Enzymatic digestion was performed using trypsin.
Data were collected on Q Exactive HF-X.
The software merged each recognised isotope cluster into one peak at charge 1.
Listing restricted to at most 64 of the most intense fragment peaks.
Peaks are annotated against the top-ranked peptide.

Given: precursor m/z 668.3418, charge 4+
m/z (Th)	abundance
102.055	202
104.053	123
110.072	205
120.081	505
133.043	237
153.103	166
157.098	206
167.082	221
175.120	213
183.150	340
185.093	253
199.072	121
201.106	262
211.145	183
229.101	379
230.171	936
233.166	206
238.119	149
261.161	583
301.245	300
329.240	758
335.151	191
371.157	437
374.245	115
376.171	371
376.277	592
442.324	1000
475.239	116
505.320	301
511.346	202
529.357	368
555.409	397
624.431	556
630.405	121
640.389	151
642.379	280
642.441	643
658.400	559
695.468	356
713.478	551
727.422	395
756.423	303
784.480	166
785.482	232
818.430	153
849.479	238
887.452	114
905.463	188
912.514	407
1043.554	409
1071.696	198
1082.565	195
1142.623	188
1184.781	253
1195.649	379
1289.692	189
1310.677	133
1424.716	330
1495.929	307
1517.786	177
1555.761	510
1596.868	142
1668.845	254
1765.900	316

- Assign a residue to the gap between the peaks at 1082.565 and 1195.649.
  The gap equals 113.084 and corresponds to leucine or isoleucine (L/I), which has a residue mass of 113.084.

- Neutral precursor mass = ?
  From (m/z − 1.00728) × 4 we get 2669.338 Da.

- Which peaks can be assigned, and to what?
  y1 175.120
y2 335.151
y6 1082.565
y7 1195.649
y8 1310.677
y9 1424.716
y10 1555.761
y11 1668.845
y12 1765.900
b1 329.240
b2 442.324
b3 529.357
b4 658.400
b5 818.430
b6 905.463
b3-H2O 511.346
b4-H2O 640.389
b6-H2O 887.452
a1 301.245
a4 630.405
imm E 102.055
imm M 104.053
imm F 120.081
imm C(cam) 133.043
whole tag 230.171

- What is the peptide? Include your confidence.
  [TMT6plex]-VLSEC[Carbamidomethyl]SPLMNDIFNK[TMT6plex]EC[Carbamidomethyl]R
Chance of being right: 0.99

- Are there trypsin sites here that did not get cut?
  The chain stayed uncut after K15, which makes 1.

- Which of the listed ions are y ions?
  y1, y2, y6, y7, y8, y9, y10, y11 and y12.

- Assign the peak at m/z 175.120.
  The peak at m/z 175.120 is assigned to y1, which represents the last residue (R), charge 1+.

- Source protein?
  Coatomer subunit beta (COPB1, P53618), residues 619 to 636.